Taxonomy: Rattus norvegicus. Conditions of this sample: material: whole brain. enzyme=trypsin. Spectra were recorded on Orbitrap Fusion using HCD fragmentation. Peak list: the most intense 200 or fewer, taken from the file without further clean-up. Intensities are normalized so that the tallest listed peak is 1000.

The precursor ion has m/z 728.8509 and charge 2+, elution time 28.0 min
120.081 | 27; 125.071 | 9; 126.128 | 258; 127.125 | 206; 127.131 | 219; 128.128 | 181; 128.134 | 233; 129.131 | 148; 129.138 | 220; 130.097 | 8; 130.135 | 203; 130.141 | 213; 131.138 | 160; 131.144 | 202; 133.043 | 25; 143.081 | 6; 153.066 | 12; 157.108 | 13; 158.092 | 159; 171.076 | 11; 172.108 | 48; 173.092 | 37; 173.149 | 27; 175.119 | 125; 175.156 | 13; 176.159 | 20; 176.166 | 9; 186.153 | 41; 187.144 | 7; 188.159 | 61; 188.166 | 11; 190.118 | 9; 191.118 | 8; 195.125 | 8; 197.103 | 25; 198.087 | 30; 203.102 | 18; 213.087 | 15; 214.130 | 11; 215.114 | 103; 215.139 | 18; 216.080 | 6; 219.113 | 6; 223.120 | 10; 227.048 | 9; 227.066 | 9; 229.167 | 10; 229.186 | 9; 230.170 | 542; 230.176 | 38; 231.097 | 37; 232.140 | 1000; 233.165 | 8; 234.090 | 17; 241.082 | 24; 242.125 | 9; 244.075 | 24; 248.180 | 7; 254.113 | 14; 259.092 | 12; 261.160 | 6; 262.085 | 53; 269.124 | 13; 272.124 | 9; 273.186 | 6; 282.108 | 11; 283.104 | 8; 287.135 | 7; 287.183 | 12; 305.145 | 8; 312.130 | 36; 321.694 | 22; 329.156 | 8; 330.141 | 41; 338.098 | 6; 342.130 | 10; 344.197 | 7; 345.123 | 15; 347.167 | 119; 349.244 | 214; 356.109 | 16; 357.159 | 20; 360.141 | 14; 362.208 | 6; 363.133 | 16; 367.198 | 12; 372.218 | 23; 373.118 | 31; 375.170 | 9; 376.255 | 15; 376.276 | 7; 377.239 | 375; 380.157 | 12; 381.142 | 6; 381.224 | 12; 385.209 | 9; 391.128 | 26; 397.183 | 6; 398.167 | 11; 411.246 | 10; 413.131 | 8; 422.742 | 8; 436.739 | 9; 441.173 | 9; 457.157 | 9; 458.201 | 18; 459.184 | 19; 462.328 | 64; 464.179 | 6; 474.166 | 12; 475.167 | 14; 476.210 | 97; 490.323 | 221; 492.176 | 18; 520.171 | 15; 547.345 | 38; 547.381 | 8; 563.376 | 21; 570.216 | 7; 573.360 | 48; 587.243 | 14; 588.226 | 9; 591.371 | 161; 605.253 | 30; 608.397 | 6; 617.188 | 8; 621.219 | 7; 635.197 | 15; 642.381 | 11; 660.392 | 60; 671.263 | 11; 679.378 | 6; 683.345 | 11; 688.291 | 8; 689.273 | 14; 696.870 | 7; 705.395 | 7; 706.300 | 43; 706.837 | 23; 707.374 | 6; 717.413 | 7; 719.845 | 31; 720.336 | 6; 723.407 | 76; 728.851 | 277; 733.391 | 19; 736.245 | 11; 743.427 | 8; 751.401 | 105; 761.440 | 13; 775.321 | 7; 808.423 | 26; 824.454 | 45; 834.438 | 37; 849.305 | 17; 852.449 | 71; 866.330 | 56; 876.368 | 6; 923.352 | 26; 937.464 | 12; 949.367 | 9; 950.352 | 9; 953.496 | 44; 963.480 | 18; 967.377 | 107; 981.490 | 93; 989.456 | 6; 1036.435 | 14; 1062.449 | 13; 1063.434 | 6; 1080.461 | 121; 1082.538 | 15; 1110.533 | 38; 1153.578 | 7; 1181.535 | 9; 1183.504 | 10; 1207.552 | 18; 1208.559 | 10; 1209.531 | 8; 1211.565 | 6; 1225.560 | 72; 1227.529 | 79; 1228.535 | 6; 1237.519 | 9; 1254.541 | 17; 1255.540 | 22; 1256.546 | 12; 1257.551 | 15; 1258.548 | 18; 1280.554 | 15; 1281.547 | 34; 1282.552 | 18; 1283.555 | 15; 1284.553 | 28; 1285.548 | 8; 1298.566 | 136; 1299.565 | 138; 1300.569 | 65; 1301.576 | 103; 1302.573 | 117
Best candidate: (tmt)-FLTC(cam)TEEDGR (confidence 99%)
Chemical formula: C58[13C]4H98N15[15N]O22S | Precursor error: +0.4 ppm | Bonds covered: 9 of 9 | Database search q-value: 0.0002 | Residues the ladder does not order: none
Labelled peaks: 120.081 -> imm F, 126.128 -> reporter, 127.125 -> reporter, 127.131 -> reporter, 128.128 -> reporter, 128.134 -> reporter, 129.131 -> reporter, 129.138 -> reporter, 130.135 -> reporter, 130.141 -> reporter, 131.138 -> reporter, 131.144 -> reporter, 133.043 -> imm C(cam), 157.108 -> y1-H2O, 158.092 -> y1-NH3, 175.119 -> y1, 187.144 -> internal-LT-CO, 203.102 -> internal-TE-CO, 213.087 -> internal-TE-H2O, 214.130 -> y2-H2O, 215.114 -> y2-NH3, 215.139 -> internal-LT, 230.170 -> cleaved tag, 231.097 -> internal-TE, 232.140 -> y2, 234.090 -> internal-TC(cam)-CO, 241.082 -> internal-EE-H2O, 244.075 -> internal-TC(cam)-H2O, 259.092 -> internal-EE, 262.085 -> internal-TC(cam), 329.156 -> y3-H2O, 330.141 -> y3-NH3, 342.130 -> internal-TEE-H2O, 345.123 -> internal-TC(cam)T-H2O, 347.167 -> y3, 349.244 -> a1, 357.159 -> internal-LTC(cam)-H2O, 360.141 -> internal-TEE, 363.133 -> internal-TC(cam)T, 373.118 -> internal-C(cam)TE-H2O, 375.170 -> internal-LTC(cam), 377.239 -> b1, 391.128 -> internal-C(cam)TE, 458.201 -> y4-H2O, 459.184 -> y4-NH3, 462.328 -> a2, 475.167 -> internal-TEED, 476.210 -> y4, 490.323 -> b2, 492.176 -> internal-TC(cam)TE, 520.171 -> internal-C(cam)TEE, 563.376 -> a3, 573.360 -> b3-H2O, 587.243 -> y5-H2O, 588.226 -> y5-NH3, 591.371 -> b3, 605.253 -> y5, 688.291 -> y6-H2O, 689.273 -> y6-NH3, 706.300 -> y6, 719.845 -> p-H2O^2, 720.336 -> p-NH3^2, 723.407 -> a4, 728.851 -> p^2, 733.391 -> b4-H2O, 751.401 -> b4, 824.454 -> a5, 834.438 -> b5-H2O, 849.305 -> y7-NH3, 852.449 -> b5, 866.330 -> y7, 949.367 -> y8-H2O, 950.352 -> y8-NH3, 953.496 -> a6, 963.480 -> b6-H2O, 967.377 -> y8, 981.490 -> b6, 1062.449 -> y9-H2O, 1063.434 -> y9-NH3, 1080.461 -> y9, 1082.538 -> a7, 1110.533 -> b7, 1207.552 -> b8-H2O, 1208.559 -> b8-H2O iso1, 1225.560 -> b8